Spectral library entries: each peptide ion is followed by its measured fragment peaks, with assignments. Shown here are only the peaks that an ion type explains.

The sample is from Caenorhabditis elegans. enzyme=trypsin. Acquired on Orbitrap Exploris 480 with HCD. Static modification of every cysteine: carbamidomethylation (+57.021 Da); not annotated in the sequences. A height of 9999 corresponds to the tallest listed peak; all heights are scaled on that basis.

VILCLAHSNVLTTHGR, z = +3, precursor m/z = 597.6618
BEGIN PEAKS
133.042 507 imm C(cam)
175.118 799 y1
185.164 9999 a2
199.179 2438 internal IL-CO
213.158 4633 b2
227.174 928 internal IL
232.139 687 y2
246.126 598 internal LC-CO
274.121 1677 internal LC
345.159 452 internal CLA
369.196 909 y3
387.204 891 internal ILC
470.242 1273 y4
526.943 654 y14+++
552.286 472 y10-H2O++
561.291 2477 y10++
571.292 3347 y5
588.286 536 y11-NH3++
653.349 1031 y12++
684.377 2273 y6
724.367 533 y13-H2O++
724.856 1029 y13-NH3++
733.366 4321 y13++
780.907 808 y14-H2O++
781.398 1252 y14-NH3++
789.908 8744 y14++
846.453 1407 y15++
894.478 489 b8
897.476 1484 y8
967.471 467 y9-NH3
984.522 2602 y9
1008.527 1070 b9
1107.586 632 b10
1121.578 2055 y10
1192.604 1085 y11
1305.701 456 y12
END PEAKS
Posterior probability: 99%

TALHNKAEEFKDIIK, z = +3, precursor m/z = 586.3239
BEGIN PEAKS
120.080 1121 imm F
129.102 7644 y1-H2O
130.086 3672 y1-NH3
145.096 2647 a2
147.112 9999 y1
173.091 3664 b2
242.185 554 y2-H2O
260.196 6848 y2
368.710 430 b7++
373.284 666 y3
382.240 846 y6++
433.230 686 b8++
437.754 506 y7-H2O++
488.308 720 y4
491.265 1261 y12+++
491.602 1375 y12+++ isotope
528.959 3145 y13+++
552.642 1676 y14+++
580.319 1056 parent-H2O+++
616.408 807 y5
659.356 627 y11-NH3++
667.863 1103 y11++
668.366 1256 y11++ isotope
683.838 704 b12-H2O++
692.842 2112 b12++
727.388 519 y12-H2O++
736.397 4085 b7
749.383 2362 b13++
792.938 2028 y13++
805.932 1331 b14++
828.471 610 y14++
892.516 737 y7
1021.540 520 y8
1092.601 995 y9
END PEAKS
Posterior probability: 99%

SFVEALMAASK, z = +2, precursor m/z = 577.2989
BEGIN PEAKS
120.080 1954 imm F
129.102 500 y1-H2O
147.112 568 y1
201.122 794 internal VE-CO
207.112 9999 a2
229.118 1061 internal VE
234.144 964 y2
235.106 5268 b2
300.154 404 internal VEA
305.180 991 y3
334.174 660 b3
376.215 1094 y4
507.257 1103 y5
516.244 433 b5-H2O
620.342 1411 y6
691.379 2959 y7
802.405 671 y8-H2O
820.419 4421 y8
919.489 3579 y9
END PEAKS
Posterior probability: 99%